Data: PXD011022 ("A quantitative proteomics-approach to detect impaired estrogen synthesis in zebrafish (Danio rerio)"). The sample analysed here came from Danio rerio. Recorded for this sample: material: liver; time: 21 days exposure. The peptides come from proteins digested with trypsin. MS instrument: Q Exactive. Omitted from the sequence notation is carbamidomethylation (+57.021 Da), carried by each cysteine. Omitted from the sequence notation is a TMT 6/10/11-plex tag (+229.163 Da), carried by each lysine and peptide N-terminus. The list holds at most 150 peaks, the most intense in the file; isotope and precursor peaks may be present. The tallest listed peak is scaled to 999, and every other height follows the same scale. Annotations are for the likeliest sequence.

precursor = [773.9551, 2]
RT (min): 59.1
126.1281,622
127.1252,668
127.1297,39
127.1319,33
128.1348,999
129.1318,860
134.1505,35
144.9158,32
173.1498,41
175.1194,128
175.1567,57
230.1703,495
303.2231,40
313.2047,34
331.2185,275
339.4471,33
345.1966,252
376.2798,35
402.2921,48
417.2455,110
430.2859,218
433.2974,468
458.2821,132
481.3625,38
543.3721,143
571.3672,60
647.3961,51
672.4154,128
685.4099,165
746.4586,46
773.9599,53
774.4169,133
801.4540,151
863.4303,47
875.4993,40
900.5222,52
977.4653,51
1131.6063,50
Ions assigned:
128.13: reporter
129.13: reporter
127.13: reporter
126.13: reporter
230.17: intact tag
433.30: y2
331.22: b1
430.29: b2
801.45: b5
543.37: b3
672.42: b4
773.96: precursor++
900.52: b6
647.40: y4
402.29: a2
746.46: y5
875.50: y6
303.22: a1
127.13: reporter
376.28: y1
127.13: reporter
Top hit: TVIEEVVDGK [very high, 99%]
Elemental formula: C63[13C]8H121N13[15N]2O22; Calculated monoisotopic mass: 1545.9020 Da; Error: -4.1 ppm; Bond coverage: 8 of 9; Protein: Keratin 97 (krt97, Q6DHU3)